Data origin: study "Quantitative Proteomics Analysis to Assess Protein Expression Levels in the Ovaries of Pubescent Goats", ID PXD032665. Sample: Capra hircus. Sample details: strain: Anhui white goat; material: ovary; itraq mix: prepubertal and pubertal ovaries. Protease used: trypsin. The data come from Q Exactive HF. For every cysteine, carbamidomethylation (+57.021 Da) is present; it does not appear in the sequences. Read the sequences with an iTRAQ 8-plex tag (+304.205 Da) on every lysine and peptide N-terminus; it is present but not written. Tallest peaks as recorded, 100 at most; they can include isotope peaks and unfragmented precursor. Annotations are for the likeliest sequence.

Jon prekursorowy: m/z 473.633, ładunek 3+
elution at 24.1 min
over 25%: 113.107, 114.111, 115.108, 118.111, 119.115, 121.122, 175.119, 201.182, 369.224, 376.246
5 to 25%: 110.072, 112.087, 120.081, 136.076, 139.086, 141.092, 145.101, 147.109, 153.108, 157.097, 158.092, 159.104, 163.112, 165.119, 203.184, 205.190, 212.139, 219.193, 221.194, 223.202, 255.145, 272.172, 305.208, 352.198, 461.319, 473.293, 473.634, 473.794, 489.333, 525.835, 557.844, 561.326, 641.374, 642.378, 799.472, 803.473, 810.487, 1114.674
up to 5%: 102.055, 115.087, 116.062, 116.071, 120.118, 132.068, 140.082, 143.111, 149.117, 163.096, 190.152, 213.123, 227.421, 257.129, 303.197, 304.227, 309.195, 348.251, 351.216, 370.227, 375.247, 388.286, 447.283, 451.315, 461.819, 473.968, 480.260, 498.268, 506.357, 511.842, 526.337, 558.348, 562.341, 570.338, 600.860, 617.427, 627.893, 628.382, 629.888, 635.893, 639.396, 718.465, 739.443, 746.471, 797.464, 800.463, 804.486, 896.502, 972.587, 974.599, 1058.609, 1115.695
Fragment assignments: 175.12 y1+ +R, 272.17 y2+ +P, 369.22 y3+ +P, 498.27 y4+ +E, 376.25 b1+ +A, 489.33 b2+ +L, 461.32 b3++ +K, 525.84 b4++ +E, 158.09 y1-NH3+, 255.15 y2-NH3+, 351.22 y3-H2O+, 352.20 y3-NH3+, 480.26 y4-H2O+, 348.25 a1+, 473.63 prec+++, 102.06 imm. E, 112.09 imm. R-NH3, 113.11 reporter ion, 114.11 reporter ion, 115.11 reporter ion, 118.11 reporter ion, 119.12 reporter ion, 120.12 reporter ion, 121.12 reporter ion, 370.23 y3+ isotope, 461.82 b3++ isotope, 473.97 prec+++ isotope, 526.34 b4++ isotope
Likeliest peptide: ALKEPPR
Probability: 0.99
Modified residues: only the fixed ones | Formula: C50[13C]14H111N17[15N]2O16 | Intensity explained: 63% | Cleavages seen: 6 of 6 | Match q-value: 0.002 | Stretches of unproven order: none